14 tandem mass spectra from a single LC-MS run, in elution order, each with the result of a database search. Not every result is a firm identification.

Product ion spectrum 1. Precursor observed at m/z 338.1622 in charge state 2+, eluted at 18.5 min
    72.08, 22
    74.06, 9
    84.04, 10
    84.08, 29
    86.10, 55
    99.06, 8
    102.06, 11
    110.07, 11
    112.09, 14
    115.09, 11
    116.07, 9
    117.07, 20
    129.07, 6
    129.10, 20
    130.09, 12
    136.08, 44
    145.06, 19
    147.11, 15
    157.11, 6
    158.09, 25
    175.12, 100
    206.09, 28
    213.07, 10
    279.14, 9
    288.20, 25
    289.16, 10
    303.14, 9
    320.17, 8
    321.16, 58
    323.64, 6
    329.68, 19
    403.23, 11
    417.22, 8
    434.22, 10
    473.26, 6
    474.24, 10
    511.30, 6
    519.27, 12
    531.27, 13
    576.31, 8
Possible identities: {"SGGAGGGGR": "low"}
Assignments:
- 175.12: y1
- 289.16: y3
- 474.24: y6
- 531.27: y7
- 145.06: b2
- 157.11: y1-H2O
- 158.09: y1-NH3
- 117.07: a2
- 112.09: imm R-NH3

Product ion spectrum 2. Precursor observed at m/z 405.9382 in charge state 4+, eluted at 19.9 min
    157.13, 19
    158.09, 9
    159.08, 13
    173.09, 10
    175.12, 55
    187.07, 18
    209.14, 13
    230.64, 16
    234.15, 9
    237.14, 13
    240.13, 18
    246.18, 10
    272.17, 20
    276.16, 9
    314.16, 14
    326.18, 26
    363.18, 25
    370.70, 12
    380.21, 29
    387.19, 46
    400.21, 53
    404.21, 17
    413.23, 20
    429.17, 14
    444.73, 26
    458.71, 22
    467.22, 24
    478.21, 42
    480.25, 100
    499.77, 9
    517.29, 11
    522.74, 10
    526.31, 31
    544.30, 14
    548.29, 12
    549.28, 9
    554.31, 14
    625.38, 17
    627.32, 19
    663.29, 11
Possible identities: unassigned

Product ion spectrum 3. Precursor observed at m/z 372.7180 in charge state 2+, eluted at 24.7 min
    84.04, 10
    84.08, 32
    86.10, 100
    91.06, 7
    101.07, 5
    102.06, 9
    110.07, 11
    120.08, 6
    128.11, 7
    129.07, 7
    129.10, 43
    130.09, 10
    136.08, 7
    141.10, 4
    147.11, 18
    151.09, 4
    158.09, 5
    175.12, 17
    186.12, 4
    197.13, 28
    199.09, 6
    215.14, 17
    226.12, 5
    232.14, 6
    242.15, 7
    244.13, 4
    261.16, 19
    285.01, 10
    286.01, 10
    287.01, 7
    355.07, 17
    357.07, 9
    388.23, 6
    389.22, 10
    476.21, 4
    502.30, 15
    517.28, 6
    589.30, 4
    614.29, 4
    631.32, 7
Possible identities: unassigned

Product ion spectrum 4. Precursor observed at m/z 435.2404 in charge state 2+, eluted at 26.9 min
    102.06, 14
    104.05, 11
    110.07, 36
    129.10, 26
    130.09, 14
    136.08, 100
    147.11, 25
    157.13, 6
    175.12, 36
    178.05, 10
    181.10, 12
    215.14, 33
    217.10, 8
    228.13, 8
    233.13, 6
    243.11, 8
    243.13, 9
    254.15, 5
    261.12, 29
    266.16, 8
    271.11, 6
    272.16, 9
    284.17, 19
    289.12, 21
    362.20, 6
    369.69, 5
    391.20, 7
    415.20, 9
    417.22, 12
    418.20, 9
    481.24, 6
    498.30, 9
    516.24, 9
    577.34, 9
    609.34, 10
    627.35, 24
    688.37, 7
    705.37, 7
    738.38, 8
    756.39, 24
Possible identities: {"LEETLHK": "high"}
Calculated mass: 868.4654 Da
Intensity explained: 45%
Bond coverage: 5 of 6
Assignments:
- 147.11: y1
- 284.17: y2
- 498.30: y4
- 627.35: y5
- 756.39: y6
- 243.13: b2
- 129.10: y1-H2O
- 130.09: y1-NH3
- 266.16: y2-H2O
- 609.34: y5-H2O
- 738.38: y6-H2O
- 369.69: y6-H2O++
- 705.37: b6-H2O
- 215.14: a2
- 481.24: internal ETLH
- 102.06: imm E
- 110.07: imm H

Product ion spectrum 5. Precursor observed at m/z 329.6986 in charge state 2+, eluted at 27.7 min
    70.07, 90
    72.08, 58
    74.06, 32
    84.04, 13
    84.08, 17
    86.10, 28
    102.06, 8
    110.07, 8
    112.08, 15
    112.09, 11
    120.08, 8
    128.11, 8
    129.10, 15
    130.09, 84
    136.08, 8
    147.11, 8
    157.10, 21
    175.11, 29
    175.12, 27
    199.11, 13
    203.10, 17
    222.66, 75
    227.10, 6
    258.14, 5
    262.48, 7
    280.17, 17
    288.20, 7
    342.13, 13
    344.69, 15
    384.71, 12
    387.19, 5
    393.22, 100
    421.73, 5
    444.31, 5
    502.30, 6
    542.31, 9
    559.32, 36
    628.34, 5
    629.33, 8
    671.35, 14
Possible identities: no confident match

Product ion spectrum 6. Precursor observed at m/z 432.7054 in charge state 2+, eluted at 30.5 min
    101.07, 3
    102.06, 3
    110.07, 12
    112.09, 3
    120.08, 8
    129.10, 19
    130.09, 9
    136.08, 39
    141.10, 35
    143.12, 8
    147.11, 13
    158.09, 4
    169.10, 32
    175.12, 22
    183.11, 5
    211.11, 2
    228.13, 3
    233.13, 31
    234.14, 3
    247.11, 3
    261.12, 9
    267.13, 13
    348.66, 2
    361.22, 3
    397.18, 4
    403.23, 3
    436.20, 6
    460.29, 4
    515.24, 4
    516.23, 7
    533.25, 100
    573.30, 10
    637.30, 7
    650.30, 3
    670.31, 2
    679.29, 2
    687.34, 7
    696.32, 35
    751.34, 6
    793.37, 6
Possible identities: {"APYPTC(+57.02)R": "high"}
Calculated mass: 863.3960 Da
Intensity explained: 72%
Bond coverage: 5 of 6
Assignments:
- 175.12: y1
- 436.20: y3
- 533.25: y4
- 267.13: y4++
- 696.32: y5
- 348.66: y5++
- 793.37: y6
- 397.18: y6++
- 169.10: b2
- 158.09: y1-NH3
- 515.24: y4-H2O
- 516.23: y4-NH3
- 679.29: y5-NH3
- 141.10: a2
- 233.13: internal PY-CO
- 261.12: internal PY
- 112.09: imm R-NH3
- 136.08: imm Y

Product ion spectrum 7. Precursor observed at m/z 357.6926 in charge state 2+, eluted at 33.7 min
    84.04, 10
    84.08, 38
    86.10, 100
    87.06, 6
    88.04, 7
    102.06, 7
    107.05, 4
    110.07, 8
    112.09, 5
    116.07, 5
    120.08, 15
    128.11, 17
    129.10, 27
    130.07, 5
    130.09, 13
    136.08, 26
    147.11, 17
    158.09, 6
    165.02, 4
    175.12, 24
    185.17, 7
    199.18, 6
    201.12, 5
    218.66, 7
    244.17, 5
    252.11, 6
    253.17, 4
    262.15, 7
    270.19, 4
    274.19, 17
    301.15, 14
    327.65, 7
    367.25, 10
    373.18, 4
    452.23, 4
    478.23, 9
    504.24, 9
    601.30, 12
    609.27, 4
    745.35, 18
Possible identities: {"LPGEGNK": "low"}
Assignments:
- 147.11: y1
- 504.24: y5
- 601.30: y6
- 301.15: y6++
- 129.10: y1-H2O
- 130.09: y1-NH3
- 84.04: imm E-H2O
- 84.08: imm K-NH3
- 86.10: imm L/I
- 87.06: imm N
- 102.06: imm E

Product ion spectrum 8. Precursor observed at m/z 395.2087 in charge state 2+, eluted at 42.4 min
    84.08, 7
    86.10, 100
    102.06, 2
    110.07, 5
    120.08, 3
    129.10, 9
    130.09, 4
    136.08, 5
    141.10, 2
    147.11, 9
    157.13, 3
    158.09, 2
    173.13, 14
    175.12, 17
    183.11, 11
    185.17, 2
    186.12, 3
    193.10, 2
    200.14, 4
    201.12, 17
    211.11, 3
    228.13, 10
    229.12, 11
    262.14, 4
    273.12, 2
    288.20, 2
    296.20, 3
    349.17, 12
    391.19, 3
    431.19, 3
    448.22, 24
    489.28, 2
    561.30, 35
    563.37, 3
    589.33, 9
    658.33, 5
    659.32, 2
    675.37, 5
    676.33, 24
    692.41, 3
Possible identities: {"LDLGTDR": "high"}
Calculated mass: 788.4028 Da
Intensity explained: 62%
Bond coverage: 5 of 6
Assignments:
- 175.12: y1
- 391.19: y3
- 448.22: y4
- 561.30: y5
- 676.33: y6
- 229.12: b2
- 158.09: y1-NH3
- 273.12: y2-NH3
- 431.19: y4-NH3
- 211.11: b2-H2O
- 201.12: a2
- 86.10: imm L/I

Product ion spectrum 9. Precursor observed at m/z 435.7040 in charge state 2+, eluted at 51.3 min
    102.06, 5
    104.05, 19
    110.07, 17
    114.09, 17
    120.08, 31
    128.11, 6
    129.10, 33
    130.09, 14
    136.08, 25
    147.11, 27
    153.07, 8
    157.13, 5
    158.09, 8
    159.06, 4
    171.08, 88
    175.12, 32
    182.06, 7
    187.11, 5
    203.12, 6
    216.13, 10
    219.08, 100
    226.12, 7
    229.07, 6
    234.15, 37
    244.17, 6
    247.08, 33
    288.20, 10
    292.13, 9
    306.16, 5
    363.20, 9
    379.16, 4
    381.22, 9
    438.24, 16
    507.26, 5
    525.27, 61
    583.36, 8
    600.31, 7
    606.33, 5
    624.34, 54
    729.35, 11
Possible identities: {"DMVSGFSK": "very high"}
Calculated mass: 869.3953 Da
Intensity explained: 63%
Bond coverage: 6 of 7
Assignments:
- 147.11: y1
- 234.15: y2
- 381.22: y3
- 438.24: y4
- 525.27: y5
- 624.34: y6
- 247.08: b2
- 129.10: y1-H2O
- 130.09: y1-NH3
- 216.13: y2-H2O
- 363.20: y3-H2O
- 507.26: y5-H2O
- 606.33: y6-H2O
- 229.07: b2-H2O
- 219.08: a2
- 187.11: internal VS
- 292.13: internal SGF
- 379.16: internal SGFS
- 104.05: imm M
- 120.08: imm F

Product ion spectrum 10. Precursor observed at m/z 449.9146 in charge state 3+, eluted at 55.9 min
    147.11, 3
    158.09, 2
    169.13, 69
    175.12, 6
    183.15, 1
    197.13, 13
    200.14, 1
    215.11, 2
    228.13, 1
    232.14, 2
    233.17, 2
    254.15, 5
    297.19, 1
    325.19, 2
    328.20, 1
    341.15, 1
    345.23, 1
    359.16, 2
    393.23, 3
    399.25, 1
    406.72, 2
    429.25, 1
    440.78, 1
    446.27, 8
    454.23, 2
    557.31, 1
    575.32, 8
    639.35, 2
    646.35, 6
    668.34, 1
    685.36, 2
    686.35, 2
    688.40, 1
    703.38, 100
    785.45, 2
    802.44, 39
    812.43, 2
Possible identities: none found

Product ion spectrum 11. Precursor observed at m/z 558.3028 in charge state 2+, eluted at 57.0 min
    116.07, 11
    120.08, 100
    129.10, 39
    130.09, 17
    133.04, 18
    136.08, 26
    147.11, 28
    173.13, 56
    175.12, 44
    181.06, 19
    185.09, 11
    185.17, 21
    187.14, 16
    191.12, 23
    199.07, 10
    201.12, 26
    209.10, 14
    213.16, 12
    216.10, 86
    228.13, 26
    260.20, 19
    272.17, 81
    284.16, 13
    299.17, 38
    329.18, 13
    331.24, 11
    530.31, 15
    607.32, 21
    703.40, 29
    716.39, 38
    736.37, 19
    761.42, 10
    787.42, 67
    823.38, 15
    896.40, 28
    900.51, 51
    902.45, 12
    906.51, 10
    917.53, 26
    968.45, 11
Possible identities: {"SQIAWQVQR": "high"}
Calculated mass: 1114.5883 Da
Intensity explained: 29%
Bond coverage: 5 of 8
Assignments:
- 175.12: y1
- 530.31: y4
- 716.39: y5
- 787.42: y6
- 900.51: y7
- 216.10: b2
- 329.18: b3
- 199.07: b2-NH3

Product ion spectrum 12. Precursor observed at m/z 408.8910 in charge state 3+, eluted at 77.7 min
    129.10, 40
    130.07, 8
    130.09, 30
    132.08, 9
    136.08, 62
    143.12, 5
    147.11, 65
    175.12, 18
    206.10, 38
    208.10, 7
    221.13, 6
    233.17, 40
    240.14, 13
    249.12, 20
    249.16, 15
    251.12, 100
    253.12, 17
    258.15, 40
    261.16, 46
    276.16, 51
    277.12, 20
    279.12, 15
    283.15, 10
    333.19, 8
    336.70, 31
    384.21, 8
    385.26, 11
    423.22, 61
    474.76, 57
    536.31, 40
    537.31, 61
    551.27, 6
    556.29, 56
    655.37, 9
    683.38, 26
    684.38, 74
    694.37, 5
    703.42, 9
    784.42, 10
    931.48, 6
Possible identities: {"LYFEMRPLR": "high"}
Calculated mass: 1223.6485 Da
Intensity explained: 24%
Bond coverage: 5 of 8
Assignments:
- 175.12: y1
- 385.26: y3
- 336.70: y5++
- 474.76: y7++
- 556.29: y8++
- 655.37: y5-NH3
- 784.42: y6-NH3
- 931.48: y7-NH3
- 249.16: a2
- 136.08: imm Y

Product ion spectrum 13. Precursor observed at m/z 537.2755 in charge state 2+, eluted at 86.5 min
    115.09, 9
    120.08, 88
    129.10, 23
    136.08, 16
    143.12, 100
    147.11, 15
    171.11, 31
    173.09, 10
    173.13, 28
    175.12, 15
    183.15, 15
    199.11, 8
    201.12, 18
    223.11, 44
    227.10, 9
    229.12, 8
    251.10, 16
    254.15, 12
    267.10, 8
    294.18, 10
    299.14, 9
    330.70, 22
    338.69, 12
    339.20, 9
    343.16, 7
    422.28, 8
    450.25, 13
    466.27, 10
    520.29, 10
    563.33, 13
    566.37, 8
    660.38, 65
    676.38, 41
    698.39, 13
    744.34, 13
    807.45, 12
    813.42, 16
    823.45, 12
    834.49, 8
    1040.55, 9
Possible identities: unidentified

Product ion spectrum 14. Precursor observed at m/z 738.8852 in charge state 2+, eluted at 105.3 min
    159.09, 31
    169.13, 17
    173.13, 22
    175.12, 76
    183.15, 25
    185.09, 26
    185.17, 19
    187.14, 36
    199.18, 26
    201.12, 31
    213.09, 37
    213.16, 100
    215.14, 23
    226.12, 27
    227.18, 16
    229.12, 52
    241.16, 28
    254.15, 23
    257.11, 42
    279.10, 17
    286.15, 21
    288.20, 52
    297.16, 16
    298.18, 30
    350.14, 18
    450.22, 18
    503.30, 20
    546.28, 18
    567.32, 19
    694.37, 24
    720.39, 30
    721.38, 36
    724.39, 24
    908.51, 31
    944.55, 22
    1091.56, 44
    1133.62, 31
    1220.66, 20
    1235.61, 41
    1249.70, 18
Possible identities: unassigned

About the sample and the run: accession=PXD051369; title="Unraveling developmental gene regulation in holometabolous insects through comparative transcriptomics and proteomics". Source species: Bombyx mori. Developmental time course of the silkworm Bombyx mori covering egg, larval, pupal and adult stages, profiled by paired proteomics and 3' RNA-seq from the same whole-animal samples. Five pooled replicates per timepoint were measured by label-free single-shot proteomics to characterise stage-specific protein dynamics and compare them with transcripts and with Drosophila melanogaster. Experimental condition: material: whole animal; time: pupa, day 3 post-pupation; stage: pupa. Digestion protease: trypsin. Precursors were fragmented using HCD; instrument: Orbitrap Exploris 480.